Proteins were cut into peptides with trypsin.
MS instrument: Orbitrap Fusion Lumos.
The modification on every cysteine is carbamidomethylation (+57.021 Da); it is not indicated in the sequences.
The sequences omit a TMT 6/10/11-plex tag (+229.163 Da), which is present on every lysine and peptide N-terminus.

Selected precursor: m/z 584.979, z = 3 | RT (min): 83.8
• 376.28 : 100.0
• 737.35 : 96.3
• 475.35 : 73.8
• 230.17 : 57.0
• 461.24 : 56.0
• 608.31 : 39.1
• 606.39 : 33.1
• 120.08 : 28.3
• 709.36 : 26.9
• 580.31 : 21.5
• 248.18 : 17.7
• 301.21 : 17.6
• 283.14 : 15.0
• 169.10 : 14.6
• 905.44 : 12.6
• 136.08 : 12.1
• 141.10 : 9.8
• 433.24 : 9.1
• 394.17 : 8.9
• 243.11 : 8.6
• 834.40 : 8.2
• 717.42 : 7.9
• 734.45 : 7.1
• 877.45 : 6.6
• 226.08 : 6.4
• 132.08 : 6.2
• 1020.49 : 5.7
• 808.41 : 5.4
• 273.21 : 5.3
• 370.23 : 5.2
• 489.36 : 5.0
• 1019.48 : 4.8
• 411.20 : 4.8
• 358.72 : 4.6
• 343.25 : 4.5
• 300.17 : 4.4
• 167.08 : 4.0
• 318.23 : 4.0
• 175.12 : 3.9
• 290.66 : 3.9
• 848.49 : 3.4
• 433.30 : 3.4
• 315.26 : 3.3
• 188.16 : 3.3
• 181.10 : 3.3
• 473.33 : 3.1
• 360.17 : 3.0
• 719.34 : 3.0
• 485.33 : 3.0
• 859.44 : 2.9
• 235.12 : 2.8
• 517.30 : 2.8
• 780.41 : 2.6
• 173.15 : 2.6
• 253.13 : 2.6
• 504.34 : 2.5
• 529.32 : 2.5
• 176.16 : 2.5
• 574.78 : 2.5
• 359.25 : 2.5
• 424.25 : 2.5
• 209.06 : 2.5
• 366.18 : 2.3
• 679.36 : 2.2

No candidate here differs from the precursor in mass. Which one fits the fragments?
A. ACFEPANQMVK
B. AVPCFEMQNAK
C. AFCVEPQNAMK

A, which is ACFEPANQMVK. Matching the b and y ions to the spectrum gives 12 for A, 2 for B and 3 for C.

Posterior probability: 99%
Peak annotations: F immonium = 120.08; internal-PA-CO = 141.10; internal-PA = 169.10; tag ion = 230.17; internal-NQ = 243.11; a1 = 273.21; internal-PAN = 283.14; b1 = 301.21; y1-NH3 = 359.25; y1 = 376.28; internal-PANQ = 411.20; a2 = 433.24; b2 = 461.24; y2 = 475.35; a3 = 580.31; y3 = 606.39; b3 = 608.31; a4 = 709.36; y4-NH3 = 717.42; b4-H2O = 719.34; y4 = 734.45; b4 = 737.35; b5 = 834.40; y5 = 848.49; a6 = 877.45; b6 = 905.44; b7 = 1019.48; b7+i = 1020.49